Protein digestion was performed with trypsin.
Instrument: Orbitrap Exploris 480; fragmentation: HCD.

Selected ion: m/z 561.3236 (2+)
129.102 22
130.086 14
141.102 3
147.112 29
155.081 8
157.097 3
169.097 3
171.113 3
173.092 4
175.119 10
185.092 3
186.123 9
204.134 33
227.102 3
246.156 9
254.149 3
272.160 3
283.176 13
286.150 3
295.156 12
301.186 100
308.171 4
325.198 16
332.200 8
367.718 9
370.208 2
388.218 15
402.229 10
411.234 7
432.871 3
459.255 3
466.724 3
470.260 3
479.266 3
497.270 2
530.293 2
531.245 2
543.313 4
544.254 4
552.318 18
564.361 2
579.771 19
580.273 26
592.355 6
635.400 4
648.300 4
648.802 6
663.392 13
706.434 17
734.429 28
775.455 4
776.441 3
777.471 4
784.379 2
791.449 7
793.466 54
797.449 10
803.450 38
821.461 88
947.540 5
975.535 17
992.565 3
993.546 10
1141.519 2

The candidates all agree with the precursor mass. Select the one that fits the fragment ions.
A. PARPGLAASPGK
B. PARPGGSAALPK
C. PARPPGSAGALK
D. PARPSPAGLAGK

Answer: A (PARPGLAASPGK). Matching b and y ions: 17 for A, 6 for B, 5 for C and 6 for D.

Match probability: 0.99
Peak annotations: 147.112 (y1), 204.134 (y2), 301.186 (y3), 388.218 (y4), 459.255 (y5), 530.293 (y6), 797.449 (y9), 169.097 (b2), 325.198 (b3), 592.355 (b6), 663.392 (b7), 332.200 (b7(2+)), 734.429 (b8), 367.718 (b8(2+)), 821.461 (b9), 411.234 (b9(2+)), 975.535 (b11), 129.102 (y1-H2O), 130.086 (y1-NH3), 186.123 (y2-H2O), 283.176 (y3-H2O), 370.208 (y4-H2O), 308.171 (b3-NH3), 803.450 (b9-H2O), 402.229 (b9-H2O(2+)), 141.102 (a2), 564.361 (a6), 635.400 (a7), 706.434 (a8), 793.466 (a9), 947.540 (a11), 552.318 (precursor-H2O(2+)), 155.081 (PG internal), 157.097 (SP-CO internal), 171.113 (GL internal), 185.092 (SP internal), 497.270 (PGLAAS internal)